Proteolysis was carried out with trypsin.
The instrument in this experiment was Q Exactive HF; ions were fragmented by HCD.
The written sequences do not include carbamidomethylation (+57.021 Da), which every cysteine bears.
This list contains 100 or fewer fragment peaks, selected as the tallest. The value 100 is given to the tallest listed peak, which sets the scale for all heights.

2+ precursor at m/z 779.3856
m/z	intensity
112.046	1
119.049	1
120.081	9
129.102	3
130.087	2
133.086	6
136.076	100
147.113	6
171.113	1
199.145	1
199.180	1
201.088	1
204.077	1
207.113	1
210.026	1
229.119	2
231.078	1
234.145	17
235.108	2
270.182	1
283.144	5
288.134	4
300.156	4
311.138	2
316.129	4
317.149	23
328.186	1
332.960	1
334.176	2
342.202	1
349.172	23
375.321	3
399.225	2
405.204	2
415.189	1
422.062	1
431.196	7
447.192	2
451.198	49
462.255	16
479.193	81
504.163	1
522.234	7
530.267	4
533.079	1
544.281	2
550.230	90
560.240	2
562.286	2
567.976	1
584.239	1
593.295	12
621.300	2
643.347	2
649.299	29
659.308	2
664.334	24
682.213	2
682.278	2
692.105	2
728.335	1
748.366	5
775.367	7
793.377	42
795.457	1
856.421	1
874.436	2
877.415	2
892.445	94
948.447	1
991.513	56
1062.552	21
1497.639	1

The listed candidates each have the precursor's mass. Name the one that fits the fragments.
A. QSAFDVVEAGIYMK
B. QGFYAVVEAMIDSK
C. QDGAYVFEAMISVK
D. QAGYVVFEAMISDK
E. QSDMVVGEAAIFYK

Option B, QGFYAVVEAMIDSK.

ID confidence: 0.99
Ion assignments: 120.081 = Imm-F | 129.102 = y(1)-H2O | 130.087 = y(1)-NH3 | 136.076 = Imm-Y | 147.113 = y(1) | 171.113 = int(AV) | 199.145 = int(VV) | 201.088 = int(EA) | 207.113 = int(YA-CO) | 229.119 = int(VE) | 234.145 = y(2) | 235.108 = int(YA) | 270.182 = int(AVV) | 283.144 = int(FY-CO) | 300.156 = int(VEA) | 311.138 = int(FY) | 316.129 = b(3)-NH3 | 328.186 = int(VVE) | 334.176 = int(YAV) | 349.172 = y(3) | 399.225 = int(AVVE) | 431.196 = int(VEAM) | 447.192 = int(MIDS) | 462.255 = y(4) | 479.193 = b(4)-NH3 | 550.230 = b(5)-NH3 | 593.295 = y(5) | 649.299 = b(6)-NH3 | 664.334 = y(6) | 748.366 = b(7)-NH3 | 775.367 = y(7)-H2O | 793.377 = y(7) | 874.436 = y(8)-H2O | 877.415 = b(8)-NH3 | 892.445 = y(8) | 948.447 = b(9)-NH3 | 991.513 = y(9) | 1062.552 = y(10)